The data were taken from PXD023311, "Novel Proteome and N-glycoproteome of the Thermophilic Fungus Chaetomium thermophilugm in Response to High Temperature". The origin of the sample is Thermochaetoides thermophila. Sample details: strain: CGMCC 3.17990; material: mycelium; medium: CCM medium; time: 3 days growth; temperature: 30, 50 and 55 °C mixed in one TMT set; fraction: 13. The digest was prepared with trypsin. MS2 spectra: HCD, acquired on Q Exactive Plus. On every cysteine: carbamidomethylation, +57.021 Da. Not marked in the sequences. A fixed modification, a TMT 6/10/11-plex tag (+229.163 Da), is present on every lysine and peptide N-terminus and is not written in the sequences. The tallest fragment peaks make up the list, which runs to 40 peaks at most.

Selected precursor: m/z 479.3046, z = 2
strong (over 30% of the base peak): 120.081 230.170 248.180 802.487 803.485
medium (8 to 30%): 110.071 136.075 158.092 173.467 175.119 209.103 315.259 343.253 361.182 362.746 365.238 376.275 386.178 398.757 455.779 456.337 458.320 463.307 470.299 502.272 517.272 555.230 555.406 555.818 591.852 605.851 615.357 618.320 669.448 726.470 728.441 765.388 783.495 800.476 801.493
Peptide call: LIVNGGR 0.99
Modifications: only the fixed ones | Mass error: -2.5 ppm | Share of listed intensity explained: 29% | Cleavages seen: 6 of 6 | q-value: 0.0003 | Precursor neutral mass: 956.595 Da | Residues the ladder does not order: none
Identified fragments: 158.092 (y1-NH3), 175.119 (y1), 230.170 (whole tag), 315.259 (a1), 343.253 (b1), 386.178 (y4-NH3), 456.337 (b2), 470.299 (parent-H2O++), 502.272 (y5), 555.406 (b3), 615.357 (y6), 669.448 (b4), 726.470 (b5), 783.495 (b6)